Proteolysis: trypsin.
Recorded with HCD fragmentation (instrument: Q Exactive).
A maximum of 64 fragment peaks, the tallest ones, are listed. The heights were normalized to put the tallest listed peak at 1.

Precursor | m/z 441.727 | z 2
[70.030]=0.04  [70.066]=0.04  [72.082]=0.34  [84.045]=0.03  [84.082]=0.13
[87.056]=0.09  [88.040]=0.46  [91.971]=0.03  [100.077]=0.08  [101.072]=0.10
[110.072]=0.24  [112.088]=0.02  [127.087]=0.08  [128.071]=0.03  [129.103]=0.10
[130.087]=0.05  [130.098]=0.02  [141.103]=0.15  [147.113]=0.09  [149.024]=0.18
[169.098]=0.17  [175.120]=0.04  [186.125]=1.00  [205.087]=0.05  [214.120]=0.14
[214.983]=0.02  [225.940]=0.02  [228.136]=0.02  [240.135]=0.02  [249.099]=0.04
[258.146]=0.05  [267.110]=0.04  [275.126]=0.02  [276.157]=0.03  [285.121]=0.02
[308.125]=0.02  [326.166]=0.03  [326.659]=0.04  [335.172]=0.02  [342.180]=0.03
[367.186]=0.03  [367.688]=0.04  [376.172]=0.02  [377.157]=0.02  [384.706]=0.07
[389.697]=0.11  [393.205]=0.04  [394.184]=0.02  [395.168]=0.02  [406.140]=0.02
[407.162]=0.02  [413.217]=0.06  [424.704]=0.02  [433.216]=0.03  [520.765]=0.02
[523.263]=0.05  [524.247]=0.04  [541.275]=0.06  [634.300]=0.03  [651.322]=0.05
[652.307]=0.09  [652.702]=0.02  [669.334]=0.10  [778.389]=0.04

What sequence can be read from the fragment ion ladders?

Precursor m/z 441.727, charge 2+, neutral mass 881.439 Da.

y series | from C-terminus | start H2O + H+ (19.018):
y1 147.113: +128.095 = K
y2 276.157: +129.044 = E
y3 413.217: +137.060 = H
y4 541.275: +128.058 = Q
y5 669.334: +128.059 = Q
Final y -> MH+: 213.11 = perhaps G + R, or N + V (order unknown)

The b-ion series, read from the N-terminus, with a start of 1.007 (one proton):
b2 214.120: +213.113 = perhaps G + R, or N + V (order unknown)
b3 342.180: +128.060 = Q

Sequence with mass gaps: (213.113 Da)QQHEK.

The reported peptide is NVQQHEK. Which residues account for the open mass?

- NV: calculated 213.111, observed 213.113
The whole peptide comes to 881.436 Da, against 881.439 measured.

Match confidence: very high
Peaks accounted for:
  147.113 y1
  276.157 y2
  413.217 y3
  541.275 y4
  669.334 y5
  335.172 y5++
  384.706 y6++
  214.120 b2
  342.180 b3
  129.103 y1-H2O
  130.087 y1-NH3
  258.146 y2-H2O
  523.263 y4-H2O
  524.247 y4-NH3
  651.322 y5-H2O
  652.307 y5-NH3
  326.166 y5-H2O++
  326.659 y5-NH3++
  87.056 a1
  186.125 a2
  433.216 precursor-NH3++
  228.136 internal-VQ
  249.099 internal-HE-H2O
  267.110 internal-HE
  377.157 internal-QHE-H2O
  394.184 internal-QQH
  395.168 internal-QHE
  72.082 imm(V)
  84.045 imm(E-H2O)
  84.082 imm(K-NH3)
  101.072 imm(Q)
  110.072 imm(H)